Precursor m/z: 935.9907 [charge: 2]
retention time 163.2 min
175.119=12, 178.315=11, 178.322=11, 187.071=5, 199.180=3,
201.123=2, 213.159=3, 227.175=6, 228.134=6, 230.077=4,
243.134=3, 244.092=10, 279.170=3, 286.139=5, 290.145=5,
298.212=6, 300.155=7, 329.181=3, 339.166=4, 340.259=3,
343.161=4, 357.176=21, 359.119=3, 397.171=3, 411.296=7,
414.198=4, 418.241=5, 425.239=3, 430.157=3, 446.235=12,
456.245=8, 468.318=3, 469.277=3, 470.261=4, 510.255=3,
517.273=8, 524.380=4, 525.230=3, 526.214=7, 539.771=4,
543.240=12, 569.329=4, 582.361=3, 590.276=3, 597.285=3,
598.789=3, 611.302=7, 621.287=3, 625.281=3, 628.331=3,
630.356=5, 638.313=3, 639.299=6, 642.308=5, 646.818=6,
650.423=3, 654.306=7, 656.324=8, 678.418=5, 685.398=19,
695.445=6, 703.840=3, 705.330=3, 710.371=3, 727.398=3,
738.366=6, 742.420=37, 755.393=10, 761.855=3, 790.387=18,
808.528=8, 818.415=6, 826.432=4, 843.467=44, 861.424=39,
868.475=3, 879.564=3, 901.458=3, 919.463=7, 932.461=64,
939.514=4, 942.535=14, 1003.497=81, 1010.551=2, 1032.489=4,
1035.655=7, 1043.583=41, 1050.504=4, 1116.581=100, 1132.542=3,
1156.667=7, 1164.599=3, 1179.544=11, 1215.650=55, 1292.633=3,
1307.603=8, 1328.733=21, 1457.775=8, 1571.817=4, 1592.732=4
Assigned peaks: 175.119 y1, 187.071 b2, 213.159 LV internal, 228.134 LN internal, 243.134 EL internal, 244.092 NE internal, 290.145 y2, 300.155 b3, 339.166 ELN-H2O internal, 343.161 AGVD internal, 357.176 ELN internal, 397.171 b4-NH3, 414.198 b4, 446.235 y4, 456.245 NELV internal, 470.261 LNEL internal, 517.273 y5, 525.230 b5-H2O, 526.214 b5-NH3, 543.240 b5, 628.331 a6, 630.356 y6, 638.313 b6-H2O, 639.299 b6-NH3, 656.324 b6, 727.398 a7, 738.366 b7-NH3, 755.393 b7, 790.387 y7, 861.424 y8, 868.475 b8, 932.461 y9, 939.514 b9, 1003.497 y10, 1010.551 b10, 1116.581 y11, 1215.650 y12, 1328.733 y13, 1457.775 y14, 1571.817 y15
Leading candidate: GELNELVLAAAC[+57.0215]IAGVDR
Assignment confidence: low
Competing matches: GEINELVLAAAC[+57.0215]IAGVDR (low); GEINEIVLAAAC[+57.0215]IAGVDR (very low)
Observed mass: 1869.967 Da

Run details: Conditions of this sample: organism: Homo sapiens; method: Orbitrap Fusion Lumos, trypsin digest, EThcD. Protease for the digest: trypsin. The experiment used HCD for fragmentation.